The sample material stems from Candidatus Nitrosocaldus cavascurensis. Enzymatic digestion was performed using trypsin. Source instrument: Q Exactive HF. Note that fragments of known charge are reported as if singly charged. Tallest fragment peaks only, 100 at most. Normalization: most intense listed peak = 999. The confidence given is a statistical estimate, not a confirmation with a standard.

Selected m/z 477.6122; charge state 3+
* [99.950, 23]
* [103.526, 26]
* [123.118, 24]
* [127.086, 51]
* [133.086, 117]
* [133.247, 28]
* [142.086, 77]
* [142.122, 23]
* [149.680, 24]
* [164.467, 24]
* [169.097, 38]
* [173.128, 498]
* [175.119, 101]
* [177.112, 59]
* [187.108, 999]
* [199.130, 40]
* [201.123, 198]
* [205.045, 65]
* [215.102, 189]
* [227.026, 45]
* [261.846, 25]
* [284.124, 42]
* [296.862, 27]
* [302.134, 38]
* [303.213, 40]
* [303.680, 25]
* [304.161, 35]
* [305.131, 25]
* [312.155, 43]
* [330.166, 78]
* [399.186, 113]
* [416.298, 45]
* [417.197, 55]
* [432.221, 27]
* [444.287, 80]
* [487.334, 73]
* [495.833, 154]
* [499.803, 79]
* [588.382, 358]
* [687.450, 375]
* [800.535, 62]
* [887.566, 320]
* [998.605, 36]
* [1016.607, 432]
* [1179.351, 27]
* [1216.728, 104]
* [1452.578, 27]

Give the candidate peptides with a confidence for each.
DVSIESIVTALKR - 0.99

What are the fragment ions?
175.12 [y1]; 303.21 [y2]; 416.30 [y3]; 487.33 [y4]; 588.38 [y5]; 687.45 [y6]; 800.54 [y7]; 887.57 [y8]; 444.29 [y8^2]; 1016.61 [y9]; 1216.73 [y11]; 215.10 [b2]; 302.13 [b3]; 998.61 [y9-18]; 499.80 [y9-18^2]; 284.12 [b3-18]; 187.11 [a2]; 173.13 [int. SI-28]; 201.12 [int. SI]; 312.16 [int. SIE-18]; 330.17 [int. SIE]; 417.20 [int. SIES]

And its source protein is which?
LysC-like protein (NCAV_1255, A0A2K5AS03), residues 50 to 62.

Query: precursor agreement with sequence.
By calculation the m/z is 477.6120, which means an error of +0.5 ppm.

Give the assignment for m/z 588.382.
m/z 588.382 is labelled y5, which refers to the last 5 residues (TALKR), charge 1+.

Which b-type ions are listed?
b2 and b3.